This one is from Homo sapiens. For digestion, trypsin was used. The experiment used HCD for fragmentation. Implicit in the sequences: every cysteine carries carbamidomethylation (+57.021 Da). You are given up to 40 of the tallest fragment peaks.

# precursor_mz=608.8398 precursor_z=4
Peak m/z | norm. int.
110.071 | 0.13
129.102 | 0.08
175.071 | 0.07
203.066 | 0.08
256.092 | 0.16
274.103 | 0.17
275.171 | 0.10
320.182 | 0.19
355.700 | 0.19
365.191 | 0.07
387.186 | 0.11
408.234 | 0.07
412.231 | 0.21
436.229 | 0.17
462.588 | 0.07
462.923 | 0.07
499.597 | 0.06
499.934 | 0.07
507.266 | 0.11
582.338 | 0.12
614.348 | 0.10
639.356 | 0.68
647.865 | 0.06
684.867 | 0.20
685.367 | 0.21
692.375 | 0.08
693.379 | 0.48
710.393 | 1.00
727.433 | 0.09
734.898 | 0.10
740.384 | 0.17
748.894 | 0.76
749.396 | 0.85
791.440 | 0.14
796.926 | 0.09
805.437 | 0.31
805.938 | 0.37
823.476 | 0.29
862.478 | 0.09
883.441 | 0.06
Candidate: DSALKVLYLHNNQLLAGGLHAGK
Est. probability: 0.99
Error: -1.4 ppm | Bonds covered: 13 of 22 | Organism: Homo sapiens | Residues the ladder does not order: D1-S2, K5-V6, Y8-N12, G18-L19, A21-K23
Fragment annotation:
immonium H 110.071
y1-18 129.102
a2 175.071
b2 203.066
b3-18 256.092
b3 274.103
y3 275.171
y7(2+) 320.182
y8(2+) 355.700
internal LHN 365.191
b4 387.186
y4 412.231
b13(3+) 499.597
b13(3+)+i 499.934
y6 582.338
b6 614.348
y7 639.356
b12(2+) 684.867
b12(2+)+i 685.367
y8 710.393
b7 727.433
b13-17(2+) 740.384
b13(2+) 748.894
b13(2+)+i 749.396
b14-17(2+) 796.926
b14(2+) 805.437
b14(2+)+i 805.938
y9 823.476